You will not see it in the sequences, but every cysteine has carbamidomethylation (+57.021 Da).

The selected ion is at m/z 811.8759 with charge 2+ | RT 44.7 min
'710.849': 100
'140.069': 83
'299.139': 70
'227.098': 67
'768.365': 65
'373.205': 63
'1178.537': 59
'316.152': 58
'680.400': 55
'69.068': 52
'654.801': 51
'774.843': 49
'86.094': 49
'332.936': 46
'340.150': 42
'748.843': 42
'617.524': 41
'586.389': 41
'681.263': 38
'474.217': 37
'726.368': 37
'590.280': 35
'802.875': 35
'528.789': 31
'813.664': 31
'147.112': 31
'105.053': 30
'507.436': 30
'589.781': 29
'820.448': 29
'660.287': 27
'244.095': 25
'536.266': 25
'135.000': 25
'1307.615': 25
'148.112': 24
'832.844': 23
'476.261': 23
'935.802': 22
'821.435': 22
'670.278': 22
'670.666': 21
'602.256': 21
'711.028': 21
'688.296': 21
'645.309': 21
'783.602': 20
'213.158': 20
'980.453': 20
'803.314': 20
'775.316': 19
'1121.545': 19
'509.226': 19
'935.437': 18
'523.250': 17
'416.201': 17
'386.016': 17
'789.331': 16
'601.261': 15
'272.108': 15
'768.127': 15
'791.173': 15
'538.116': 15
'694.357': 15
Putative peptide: SDIEGWDAGRYPEK [99%]
PTMs: none
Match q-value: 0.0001
Protein match: Large ribosomal subunit protein uL22 (rpl22P, I3R7Q4)
Protein positions: 71-84
Order not fixed by the main ion series: A8-R10, P12-E13
Fragment ions: 86.09 = immonium L/I, 147.11 = y1, 244.10 = DAG internal, 316.15 = b3, 373.21 = y3, 536.27 = y4, 589.78 = y10++, 590.28 = y10++ 13C, 645.31 = y11-H2O++, 670.28 = b6-H2O, 688.30 = b6, 710.85 = y12++, 768.37 = y13++, 802.88 = precursor-H2O++, 803.31 = b7, 1121.55 = y9, 1178.54 = y10, 1307.62 = y11

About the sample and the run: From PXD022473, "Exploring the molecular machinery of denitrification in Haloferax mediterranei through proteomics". Origin (species): Haloferax mediterranei ATCC 33500. Membrane pellet solubilised with Triton X-100, enriched by DEAE-Sepharose then Q-Sepharose; TCA precipitation, reduction, alkylation, trypsin in-solution digestion, C18 desalting; Agilent 1290 LC with AdvanceBio peptide mapping column, 6550 QTOF, positive ESI, Auto MS/MS top 20. The sample: strain: R-4 (ATCC 33500); material: membrane fraction (detergent micelles); genotype: wild type; treatment: anaerobic with 50 mM nitrate (denitrifying); time: 6 days anaerobic incubation; medium: 20% salt water with 0.5% yeast extract; extract: Triton X-100 solubilised membrane proteins; method: reversed-phase peptide LC, positive ESI QTOF, Auto MS/MS. enzyme=trypsin. The spectra were recorded with CID fragmentation.